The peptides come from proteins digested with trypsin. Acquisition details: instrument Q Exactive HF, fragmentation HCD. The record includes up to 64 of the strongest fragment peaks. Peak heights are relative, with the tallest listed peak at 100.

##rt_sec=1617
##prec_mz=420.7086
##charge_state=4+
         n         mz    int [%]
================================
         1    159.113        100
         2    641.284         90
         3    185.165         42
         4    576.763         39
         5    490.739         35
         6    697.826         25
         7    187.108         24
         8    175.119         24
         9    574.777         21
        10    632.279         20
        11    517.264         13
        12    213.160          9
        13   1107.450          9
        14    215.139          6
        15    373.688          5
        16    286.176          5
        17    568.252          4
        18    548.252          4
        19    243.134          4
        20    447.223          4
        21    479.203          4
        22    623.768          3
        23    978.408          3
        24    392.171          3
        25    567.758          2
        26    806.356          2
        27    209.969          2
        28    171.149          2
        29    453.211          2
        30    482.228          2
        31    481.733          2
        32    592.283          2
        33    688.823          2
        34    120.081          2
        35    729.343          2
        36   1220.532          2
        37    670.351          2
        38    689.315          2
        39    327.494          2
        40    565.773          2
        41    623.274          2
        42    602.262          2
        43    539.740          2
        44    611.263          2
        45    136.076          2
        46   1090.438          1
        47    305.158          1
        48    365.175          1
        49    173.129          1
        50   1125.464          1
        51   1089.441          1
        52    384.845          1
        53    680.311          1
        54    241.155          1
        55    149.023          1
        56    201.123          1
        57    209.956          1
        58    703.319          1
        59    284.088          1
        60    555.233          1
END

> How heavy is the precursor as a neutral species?
Neutral mass = 4 × (m/z − 1.00728) = 1678.805 Da.

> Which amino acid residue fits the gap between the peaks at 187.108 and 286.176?
The gap amounts to 99.068; the matching residue is valine (V) at residue mass 99.068.

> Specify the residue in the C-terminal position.
It is arginine (R).

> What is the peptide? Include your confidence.
SVVIEGDSFHRYDR
Est. probability: 0.99

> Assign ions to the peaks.
imm(F) 120.081; imm(Y) 136.076; a2 159.113; y1 175.119; internal-VI-CO 185.165; b2 187.108; internal-VI 213.160; internal-IE-CO 215.139; internal-IE 243.134; b3 286.176; y4^2+ 305.158; y7^3+ 327.494; y5-NH3^2+ 365.175; y5^2+ 373.688; y9^3+ 384.845; y6^2+ 447.223; y3 453.211; y7-H2O^2+ 481.733; y7-NH3^2+ 482.228; y7^2+ 490.739; y8-NH3^2+ 539.740; y8^2+ 548.252; y9-H2O^2+ 567.758; y9-NH3^2+ 568.252; y9^2+ 576.763; y4-NH3 592.283; y10-H2O^2+ 632.279; y10^2+ 641.284; y11-H2O^2+ 688.823; y11-NH3^2+ 689.315; y11^2+ 697.826; y5-NH3 729.343

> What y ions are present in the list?
y1, y3, y4, y5, y6, y7, y8, y9, y10 and y11.

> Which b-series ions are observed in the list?
b2 and b3.

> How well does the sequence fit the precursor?
Calculation gives m/z 420.7089, hence an error of -0.6 ppm.

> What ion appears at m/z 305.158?
The signal at m/z 305.158 corresponds to y4^2+, namely the last 4 residues (RYDR), charge 2+.